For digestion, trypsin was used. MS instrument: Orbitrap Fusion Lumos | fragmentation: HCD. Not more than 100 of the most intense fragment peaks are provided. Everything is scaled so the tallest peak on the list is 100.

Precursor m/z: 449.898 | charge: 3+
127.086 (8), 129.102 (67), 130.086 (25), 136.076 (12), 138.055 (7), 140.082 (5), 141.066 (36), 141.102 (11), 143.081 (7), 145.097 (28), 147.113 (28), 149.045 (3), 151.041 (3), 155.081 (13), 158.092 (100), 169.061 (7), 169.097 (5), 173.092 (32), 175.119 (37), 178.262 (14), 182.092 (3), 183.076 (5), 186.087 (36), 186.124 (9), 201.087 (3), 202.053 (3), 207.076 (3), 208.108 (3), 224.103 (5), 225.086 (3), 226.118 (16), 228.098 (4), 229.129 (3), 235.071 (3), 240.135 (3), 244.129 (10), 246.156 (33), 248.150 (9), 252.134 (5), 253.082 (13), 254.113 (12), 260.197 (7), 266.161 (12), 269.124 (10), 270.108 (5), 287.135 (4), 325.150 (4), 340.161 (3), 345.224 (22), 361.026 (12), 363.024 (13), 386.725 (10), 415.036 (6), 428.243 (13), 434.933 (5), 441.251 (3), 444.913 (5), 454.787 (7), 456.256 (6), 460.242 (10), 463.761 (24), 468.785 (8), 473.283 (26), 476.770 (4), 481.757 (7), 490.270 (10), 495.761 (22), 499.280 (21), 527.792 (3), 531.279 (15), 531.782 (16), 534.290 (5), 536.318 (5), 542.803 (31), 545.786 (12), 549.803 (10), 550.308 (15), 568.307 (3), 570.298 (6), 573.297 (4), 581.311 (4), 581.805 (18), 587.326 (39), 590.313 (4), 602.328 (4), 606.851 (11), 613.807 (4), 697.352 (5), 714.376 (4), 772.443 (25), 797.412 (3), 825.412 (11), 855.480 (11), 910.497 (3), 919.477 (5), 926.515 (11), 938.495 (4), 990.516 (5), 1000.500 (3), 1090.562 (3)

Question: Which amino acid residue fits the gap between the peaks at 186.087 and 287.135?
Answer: With a residue mass of 101.048, threonine (T) matches the gap of 101.048.

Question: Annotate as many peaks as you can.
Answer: 158.092: a2 | 587.326: y5 | 175.119: y1 | 186.087: b2 | 246.156: y2 | 473.283: y4 | 772.443: y6 | 463.761: y8-CH4SO^2 | 345.224: y3 | 495.761: y8^2 | 499.280: y9-CH4SO^2 | 581.805: y10^2 | 531.782: y9^2 isotope | 226.118: int ATA-H2O | 531.279: y9^2 | 428.243: y7-CH4SO^2 | 855.480: y7-CH4SO | 926.515: y8-CH4SO | 269.124: b3-H2O | 549.803: y10-CH4SO^2 | 244.129: int ATA | 386.725: y6^2 | 460.242: y7^2 | 169.061: b2-NH3 | 570.298: y5-NH3 | 456.256: y4-NH3 | 919.477: y7 | 990.516: y8 | 270.108: b3-NH3 | 287.135: b3 | 229.129: y2-NH3 | 340.161: b4-H2O

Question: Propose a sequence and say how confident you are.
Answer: NATAAM(ox)K(cam)NQVAR, probability 90%